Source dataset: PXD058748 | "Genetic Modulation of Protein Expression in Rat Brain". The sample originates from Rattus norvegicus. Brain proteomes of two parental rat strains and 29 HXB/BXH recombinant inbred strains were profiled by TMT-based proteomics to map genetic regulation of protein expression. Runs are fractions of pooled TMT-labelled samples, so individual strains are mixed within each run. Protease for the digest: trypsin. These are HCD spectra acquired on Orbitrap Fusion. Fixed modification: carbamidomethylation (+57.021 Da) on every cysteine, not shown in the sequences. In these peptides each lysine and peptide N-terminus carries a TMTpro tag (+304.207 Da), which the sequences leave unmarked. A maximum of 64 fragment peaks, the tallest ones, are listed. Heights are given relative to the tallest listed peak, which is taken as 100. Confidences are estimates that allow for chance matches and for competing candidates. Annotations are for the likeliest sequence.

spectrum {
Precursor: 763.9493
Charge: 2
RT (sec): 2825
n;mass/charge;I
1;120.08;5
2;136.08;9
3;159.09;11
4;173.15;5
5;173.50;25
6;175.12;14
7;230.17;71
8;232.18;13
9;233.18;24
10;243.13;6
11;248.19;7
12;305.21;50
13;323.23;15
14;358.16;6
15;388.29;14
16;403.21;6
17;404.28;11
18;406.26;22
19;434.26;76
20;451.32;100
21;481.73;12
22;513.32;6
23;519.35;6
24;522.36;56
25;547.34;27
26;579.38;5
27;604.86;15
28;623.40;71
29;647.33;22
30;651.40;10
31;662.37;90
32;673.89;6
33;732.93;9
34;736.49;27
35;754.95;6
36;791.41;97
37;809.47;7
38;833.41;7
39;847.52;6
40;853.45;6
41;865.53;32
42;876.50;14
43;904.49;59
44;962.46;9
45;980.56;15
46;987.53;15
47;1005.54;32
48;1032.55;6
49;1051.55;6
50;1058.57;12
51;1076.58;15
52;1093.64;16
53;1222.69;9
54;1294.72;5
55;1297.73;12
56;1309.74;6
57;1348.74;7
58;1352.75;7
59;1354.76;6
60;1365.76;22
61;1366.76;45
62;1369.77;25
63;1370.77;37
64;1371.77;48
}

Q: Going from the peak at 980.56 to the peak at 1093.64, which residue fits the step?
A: The spacing comes out at 113.08. That corresponds to leucine or isoleucine (L/I), residue mass 113.08.

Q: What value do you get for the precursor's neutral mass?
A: (m/z − 1.00728) × 2 = 1525.884 Da.

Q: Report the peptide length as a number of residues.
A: Residue count: 8.

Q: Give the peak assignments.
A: 451.32: y(1)+ +K | 522.36: y(2)+ +A | 623.40: y(3)+ +T | 736.49: y(4)+ +I | 865.53: y(5)+ +E | 980.56: y(6)+ +D | 1093.64: y(7)+ +L | 434.26: b(1)+ +E | 547.34: b(2)+ +L | 662.37: b(3)+ +D | 791.41: b(4)+ +E | 904.49: b(5)+ +I | 1005.54: b(6)+ +T | 1076.58: b(7)+ +A | 847.52: y(5)-H2O+ | 987.53: b(6)-H2O+ | 1058.57: b(7)-H2O+ | 406.26: a(1)+ | 519.35: a(2)+ | 876.50: a(5)+ | 754.95: parent-H2O++ | 243.13: internal-EI | 358.16: internal-LDE | 305.21: tag ion

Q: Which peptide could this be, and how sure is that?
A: ELDEITAK
ID confidence: 99%
Alternative assignments: none in contention

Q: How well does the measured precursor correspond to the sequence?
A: The m/z should be 763.9497 in theory, so the error is -0.5 ppm.

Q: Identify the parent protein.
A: Pre-mRNA-processing factor 17 (Cdc40, B2RYC1), residues 215 to 222.

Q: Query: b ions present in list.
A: b1, b2, b3, b4, b5, b6 and b7.